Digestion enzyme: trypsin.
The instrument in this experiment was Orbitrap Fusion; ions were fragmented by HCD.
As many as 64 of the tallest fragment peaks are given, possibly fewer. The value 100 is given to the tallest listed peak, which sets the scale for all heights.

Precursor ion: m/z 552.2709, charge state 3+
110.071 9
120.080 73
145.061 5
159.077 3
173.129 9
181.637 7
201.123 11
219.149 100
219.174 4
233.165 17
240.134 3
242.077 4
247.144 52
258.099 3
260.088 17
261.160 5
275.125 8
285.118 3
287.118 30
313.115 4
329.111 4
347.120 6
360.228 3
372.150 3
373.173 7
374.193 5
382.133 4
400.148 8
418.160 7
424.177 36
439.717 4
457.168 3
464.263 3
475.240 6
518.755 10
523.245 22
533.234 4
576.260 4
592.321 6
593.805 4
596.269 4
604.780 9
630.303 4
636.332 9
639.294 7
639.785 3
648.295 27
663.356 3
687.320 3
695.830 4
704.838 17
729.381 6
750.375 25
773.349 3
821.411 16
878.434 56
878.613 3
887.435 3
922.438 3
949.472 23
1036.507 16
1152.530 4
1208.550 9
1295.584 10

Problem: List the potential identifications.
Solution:
1. VFLSGDSAGANIVHHM (confident)

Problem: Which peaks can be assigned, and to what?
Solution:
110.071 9 immonium H
120.080 73 immonium F
145.061 5 internal-SG
159.077 3 internal-SA
173.129 9 internal-LS-28
181.637 7 ?
201.123 11 internal-LS
219.149 100 a2
219.174 4 ?
233.165 17 internal-FL-28
240.134 3 ?
242.077 4 internal-SGD-18
247.144 52 b2
258.099 3 ?
260.088 17 internal-SGD
261.160 5 internal-FL
275.125 8 internal-HH
285.118 3 ?
287.118 30 y2
313.115 4 ?
329.111 4 ?
347.120 6 internal-SGDS
360.228 3 b3
372.150 3 ?
373.173 7 internal-LSGD
374.193 5 internal-VHH
382.133 4 ?
400.148 8 ?
418.160 7 ?
424.177 36 y3
439.717 4 y8^2
457.168 3 ?
464.263 3 internal-NIVH
475.240 6 y9^2
518.755 10 y10^2
523.245 22 y4
533.234 4 ?
576.260 4 ?
592.321 6 ?
593.805 4 ?
596.269 4 y12-17^2
604.780 9 y12^2
630.303 4 ?
636.332 9 y5
639.294 7 y13-18^2
639.785 3 y13-17^2
648.295 27 y13^2
663.356 3 ?
687.320 3 ?
695.830 4 y14-18^2
704.838 17 y14^2
729.381 6 ?
750.375 25 y6
773.349 3 ?
821.411 16 y7
878.434 56 y8
878.613 3 ?
887.435 3 b10-18
922.438 3 ?
949.472 23 y9
1036.507 16 y10
1152.530 4 ?
1208.550 9 y12
1295.584 10 y13

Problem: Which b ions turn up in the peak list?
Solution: b2 and b3.